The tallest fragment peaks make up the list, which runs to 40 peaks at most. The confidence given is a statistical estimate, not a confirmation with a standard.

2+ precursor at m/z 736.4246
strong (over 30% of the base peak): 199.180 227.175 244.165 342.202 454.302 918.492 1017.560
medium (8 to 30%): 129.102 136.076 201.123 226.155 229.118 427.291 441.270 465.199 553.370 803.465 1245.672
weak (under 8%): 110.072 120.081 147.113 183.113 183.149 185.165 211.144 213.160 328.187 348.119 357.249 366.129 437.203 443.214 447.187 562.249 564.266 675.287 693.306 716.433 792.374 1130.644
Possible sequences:
1) LLDIVDSYVPLPK | 99%
PTMs: none; Elemental formula: C70H114N14O20; Monoisotopic mass: 1470.8334 Da; Mass error: +0.9 ppm; Protein's organism: Dicentrarchus labrax; Measured neutral mass: 1470.835 Da; Order not shown by the fragments: none
Ion assignments: y1 147.113, y2 244.165, y3 357.249, y4 454.302, y5 553.370, y6 716.433, y7 803.465, y8 918.492, y9 1017.560, y10 1130.644, y11 1245.672, b2 227.175, b3 342.202, y1-H2O 129.102, y2-H2O 226.155, a2 199.180, int PL-CO 183.149, int IV-CO 185.165, int LD-CO 201.123, int PL 211.144, int IV 213.160, int LD 229.118, int DIV 328.187, int DSY-H2O 348.119, int DSY 366.129, int LDIV 441.270, int DIVD 443.214, int VDSY 465.199, imm Y 136.076

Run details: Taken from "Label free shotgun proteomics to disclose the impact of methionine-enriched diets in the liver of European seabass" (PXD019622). The sample was prepared from Dicentrarchus labrax. Experimental condition: material: liver; time: 85 days of feeding. Protease for the digest: trypsin. Tandem mass spectra were obtained on Q Exactive.